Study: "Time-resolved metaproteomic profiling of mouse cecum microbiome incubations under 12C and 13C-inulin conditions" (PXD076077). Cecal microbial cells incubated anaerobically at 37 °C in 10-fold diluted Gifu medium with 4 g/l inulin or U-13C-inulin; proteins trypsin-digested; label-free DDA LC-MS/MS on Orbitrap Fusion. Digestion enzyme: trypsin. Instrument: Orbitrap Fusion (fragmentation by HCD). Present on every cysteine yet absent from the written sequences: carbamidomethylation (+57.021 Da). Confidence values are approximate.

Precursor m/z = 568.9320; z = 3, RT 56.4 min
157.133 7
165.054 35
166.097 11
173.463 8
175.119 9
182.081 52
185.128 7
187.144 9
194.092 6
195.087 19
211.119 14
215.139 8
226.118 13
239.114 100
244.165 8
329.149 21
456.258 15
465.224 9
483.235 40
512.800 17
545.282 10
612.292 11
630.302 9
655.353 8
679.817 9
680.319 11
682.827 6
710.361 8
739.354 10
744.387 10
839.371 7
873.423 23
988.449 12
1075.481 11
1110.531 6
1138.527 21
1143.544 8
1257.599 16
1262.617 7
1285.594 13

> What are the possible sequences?
HTPFFSDYRPQFY, very strong, 99%

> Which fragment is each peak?
m/z 182.081: y(1)
m/z 329.149: y(2)
m/z 710.361: y(5)
m/z 873.423: y(6)
m/z 988.449: y(7)
m/z 1075.481: y(8)
m/z 239.114: b(2)
m/z 483.235: b(4)
m/z 630.302: b(5)
m/z 465.224: b(4)-H2O
m/z 612.292: b(5)-H2O
m/z 679.817: b(11)-H2O²⁺
m/z 211.119: a(2)
m/z 226.118: int. PQ
m/z 545.282: int. YRPQ
m/z 680.319: b(11)-H2O²⁺+i

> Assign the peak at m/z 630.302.
The peak at m/z 630.302 is assigned to b(5), which represents the first 5 residues (HTPFF), charge 1+.